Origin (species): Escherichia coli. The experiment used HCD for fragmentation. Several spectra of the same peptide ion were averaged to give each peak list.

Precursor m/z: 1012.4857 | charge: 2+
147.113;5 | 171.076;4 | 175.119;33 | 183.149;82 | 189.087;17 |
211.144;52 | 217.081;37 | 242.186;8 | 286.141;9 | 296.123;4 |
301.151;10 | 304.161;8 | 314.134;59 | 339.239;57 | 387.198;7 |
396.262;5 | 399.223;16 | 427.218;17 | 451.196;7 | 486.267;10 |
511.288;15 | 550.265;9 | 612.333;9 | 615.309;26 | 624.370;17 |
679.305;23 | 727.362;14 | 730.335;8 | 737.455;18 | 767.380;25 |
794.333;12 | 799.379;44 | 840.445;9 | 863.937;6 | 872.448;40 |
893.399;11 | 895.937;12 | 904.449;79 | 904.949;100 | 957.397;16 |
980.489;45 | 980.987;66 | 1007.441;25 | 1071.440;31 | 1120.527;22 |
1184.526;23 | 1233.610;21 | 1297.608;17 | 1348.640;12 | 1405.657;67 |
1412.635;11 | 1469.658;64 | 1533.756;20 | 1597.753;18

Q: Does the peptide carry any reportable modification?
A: Yes (oxidation on M15).

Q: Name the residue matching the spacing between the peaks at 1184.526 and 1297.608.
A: The two peaks differ by 113.082; this matches leucine or isoleucine (L/I), residue mass 113.084.

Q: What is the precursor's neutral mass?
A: The value is 2022.957 Da, the product of (m/z − 1.00728) and 2.

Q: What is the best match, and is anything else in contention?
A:
  SEPIKGDLLNYDEVM[+15.9949]ER (0.99)

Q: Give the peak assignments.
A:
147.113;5 n/a | 171.076;4 n/a | 175.119;33 y1 | 183.149;82 int PI-CO | 189.087;17 a2 |
211.144;52 int PI | 217.081;37 b2 | 242.186;8 int IK | 286.141;9 a3 | 296.123;4 b3-H2O |
301.151;10 int KGD | 304.161;8 y2 | 314.134;59 b3 | 339.239;57 int PIK | 387.198;7 y3-CH4SO |
396.262;5 int PIKG | 399.223;16 a4 | 427.218;17 b4 | 451.196;7 y3 | 486.267;10 y4-CH4SO |
511.288;15 int PIKGD | 550.265;9 y4 | 612.333;9 b6 | 615.309;26 y5-CH4SO | 624.370;17 int PIKGDL |
679.305;23 y5 | 727.362;14 b7 | 730.335;8 y6-CH4SO | 737.455;18 n/a | 767.380;25 y13-CH4SO²⁺ |
794.333;12 y6 | 799.379;44 y13²⁺ | 840.445;9 b8 | 863.937;6 n/a | 872.448;40 y15-CH4SO²⁺ |
893.399;11 y7-CH4SO | 895.937;12 y15-NH3²⁺ | 904.449;79 y15²⁺ | 904.949;100 y15²⁺ 13C | 957.397;16 y7 |
980.489;45 prec-CH4SO²⁺ | 980.987;66 prec-CH4SO²⁺ 13C | 1007.441;25 y8-CH4SO | 1071.440;31 y8 | 1120.527;22 y9-CH4SO |
1184.526;23 y9 | 1233.610;21 y10-CH4SO | 1297.608;17 y10 | 1348.640;12 y11-CH4SO | 1405.657;67 y12-CH4SO |
1412.635;11 y11 | 1469.658;64 y12 | 1533.756;20 y13-CH4SO | 1597.753;18 y13

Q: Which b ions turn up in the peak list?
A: b2, b3, b4, b6, b7 and b8.

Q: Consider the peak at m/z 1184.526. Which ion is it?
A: Assignment for m/z 1184.526: y9, i.e. the last 9 residues (LNYDEVMER), charge 1+.